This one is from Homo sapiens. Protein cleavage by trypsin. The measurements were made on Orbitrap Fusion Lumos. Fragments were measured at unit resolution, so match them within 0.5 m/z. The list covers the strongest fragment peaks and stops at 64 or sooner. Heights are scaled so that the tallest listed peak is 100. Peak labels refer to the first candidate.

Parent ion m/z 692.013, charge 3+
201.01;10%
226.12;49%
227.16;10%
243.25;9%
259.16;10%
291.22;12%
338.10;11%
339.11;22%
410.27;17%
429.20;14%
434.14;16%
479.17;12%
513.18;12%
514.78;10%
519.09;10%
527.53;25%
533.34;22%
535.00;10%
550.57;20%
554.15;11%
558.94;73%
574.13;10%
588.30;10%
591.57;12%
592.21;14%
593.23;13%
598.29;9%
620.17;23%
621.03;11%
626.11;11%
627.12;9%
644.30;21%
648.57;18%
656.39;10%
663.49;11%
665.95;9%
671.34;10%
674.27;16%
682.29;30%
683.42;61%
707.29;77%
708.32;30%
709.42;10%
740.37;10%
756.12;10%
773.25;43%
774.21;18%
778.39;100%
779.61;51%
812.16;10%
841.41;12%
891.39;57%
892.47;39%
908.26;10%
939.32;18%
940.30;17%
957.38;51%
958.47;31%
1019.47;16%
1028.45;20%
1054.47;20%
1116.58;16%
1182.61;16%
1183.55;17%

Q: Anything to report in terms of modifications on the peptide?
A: Yes, namely carbamidomethylation on C8 and oxidation on M13.

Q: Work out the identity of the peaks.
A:
226.12: b2
592.21: b10++
778.39: y6
891.39: y7
892.47: y7 iso1
1054.47: b9
1183.55: b10

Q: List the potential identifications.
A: KPDNVPKC[+57.0215]DEILM[+15.9949]EEIK
Estimated confidence: 95%
Close rivals: none in contention

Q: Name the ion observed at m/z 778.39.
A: mz=778.39; ion=y6; description=the last 6 residues (LMEEIK), charge 1+

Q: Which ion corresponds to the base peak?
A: m/z 778.39 represents y6, namely the last 6 residues (LMEEIK), charge 1+.

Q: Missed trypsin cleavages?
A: Yes, 1; the enzyme did not cut after K7.